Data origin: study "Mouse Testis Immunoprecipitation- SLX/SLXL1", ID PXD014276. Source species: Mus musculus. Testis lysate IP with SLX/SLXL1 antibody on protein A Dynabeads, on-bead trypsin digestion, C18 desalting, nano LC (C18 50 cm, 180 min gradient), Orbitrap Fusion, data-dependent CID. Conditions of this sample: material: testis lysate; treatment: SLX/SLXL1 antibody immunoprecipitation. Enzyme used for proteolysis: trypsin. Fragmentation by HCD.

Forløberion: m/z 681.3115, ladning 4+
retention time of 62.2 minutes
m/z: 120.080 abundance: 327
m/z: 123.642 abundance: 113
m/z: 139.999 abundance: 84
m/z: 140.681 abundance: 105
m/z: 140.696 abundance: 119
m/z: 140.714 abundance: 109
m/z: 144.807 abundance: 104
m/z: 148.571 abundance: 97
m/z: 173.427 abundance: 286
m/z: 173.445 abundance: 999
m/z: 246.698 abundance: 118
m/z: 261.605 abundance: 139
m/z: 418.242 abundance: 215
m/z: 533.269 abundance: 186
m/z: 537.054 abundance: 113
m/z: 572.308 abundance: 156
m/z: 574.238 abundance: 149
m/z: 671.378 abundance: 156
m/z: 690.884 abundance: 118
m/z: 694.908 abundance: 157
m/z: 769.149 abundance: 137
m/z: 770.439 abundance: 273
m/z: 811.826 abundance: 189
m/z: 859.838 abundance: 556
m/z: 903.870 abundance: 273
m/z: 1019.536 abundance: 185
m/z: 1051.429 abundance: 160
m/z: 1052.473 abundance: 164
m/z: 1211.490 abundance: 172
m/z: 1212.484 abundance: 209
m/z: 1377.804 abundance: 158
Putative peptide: TKVNEVVFSPGESHC[+57.0215]ATC[+57.0215]GEDGSVR, 90%
Modified residues: carbamidomethylation on C15 and carbamidomethylation on C18
Chemical formula: C111H176N34O42S2
Calculated mass: 2721.2123 Da
Precursor mass error: +1.7 ppm
Explained intensity: 38%
Residues the ladder does not order: T1-E5, F8-S9, P10-H14, A16-E20, G22-R25
Annotated peaks:
- 859.838: y16^2+
- 120.080: immonium F
- 770.439: b7
- 418.242: y4
- 1212.484: y11 isotope
- 533.269: y5
- 1211.490: y11
- 1051.429: y10
- 671.378: b6
- 572.308: b5